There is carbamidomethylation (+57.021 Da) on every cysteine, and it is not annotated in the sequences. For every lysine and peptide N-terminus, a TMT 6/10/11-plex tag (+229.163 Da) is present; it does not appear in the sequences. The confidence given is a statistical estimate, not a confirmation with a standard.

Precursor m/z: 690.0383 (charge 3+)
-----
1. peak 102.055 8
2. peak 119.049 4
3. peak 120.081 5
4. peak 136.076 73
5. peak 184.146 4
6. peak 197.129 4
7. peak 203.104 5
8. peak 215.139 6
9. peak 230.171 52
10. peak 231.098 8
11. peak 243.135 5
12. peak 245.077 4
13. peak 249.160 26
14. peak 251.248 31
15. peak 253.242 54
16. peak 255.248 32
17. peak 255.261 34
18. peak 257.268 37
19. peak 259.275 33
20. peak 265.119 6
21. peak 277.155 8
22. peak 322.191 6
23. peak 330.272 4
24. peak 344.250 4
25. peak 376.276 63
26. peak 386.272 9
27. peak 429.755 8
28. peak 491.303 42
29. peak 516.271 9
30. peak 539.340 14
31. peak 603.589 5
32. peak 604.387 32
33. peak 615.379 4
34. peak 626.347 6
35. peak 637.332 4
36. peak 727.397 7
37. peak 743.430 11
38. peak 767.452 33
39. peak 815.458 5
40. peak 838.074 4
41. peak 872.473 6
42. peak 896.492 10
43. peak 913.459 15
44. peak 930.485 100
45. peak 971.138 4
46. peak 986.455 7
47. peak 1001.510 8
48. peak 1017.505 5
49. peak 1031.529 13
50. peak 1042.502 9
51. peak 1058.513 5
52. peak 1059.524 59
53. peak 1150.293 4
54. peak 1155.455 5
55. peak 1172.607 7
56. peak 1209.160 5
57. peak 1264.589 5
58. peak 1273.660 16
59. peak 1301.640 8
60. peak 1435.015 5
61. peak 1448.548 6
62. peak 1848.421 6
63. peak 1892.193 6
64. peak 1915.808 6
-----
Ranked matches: {"RQETADELEYLDK": "99%"}
Monoisotopic mass: 2067.0890 Da
Bonds covered: 10 of 12
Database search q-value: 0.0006
Protein: Uncharacterized protein (MGAL_10B066205, A0A8B6CTF2)
Position in protein: 76-88
Order not shown by the fragments: Q2-E3, T4-A5
Peak assignments: 376.276: y1 +K, 491.303: y2 +D, 604.387: y3 +L, 767.452: y4 +Y, 896.492: y5 +E, 386.272: b1 +R, 322.191: b3++ +QE, 815.458: b5 +TA, 930.485: b6 +D, 1059.524: b7 +E, 1172.607: b8 +L, 626.347: b3-NH3, 727.397: b4-NH3, 913.459: b6-NH3, 1042.502: b7-NH3, 615.379: a3, 1031.529: a7, 203.104: ET-CO internal, 215.139: EL-CO internal, 231.098: ET internal, 243.135: EL internal, 245.077: DE internal, 249.160: YL-CO internal, 277.155: YL internal, 102.055: immonium E, 136.076: immonium Y, 230.171: tag ion

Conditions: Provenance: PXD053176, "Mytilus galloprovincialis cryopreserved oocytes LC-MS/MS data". This sample is of Mytilus galloprovincialis origin. The sample: material: oocytes; multiplexed conditions: seawater control, DMSO 1.5 M, ethylene glycol 1.5 M, each cryoprotectant with flash freezing or monitored slow freezing; fraction: 2. Enzyme: trypsin. Acquisition was done on LTQ Orbitrap Elite.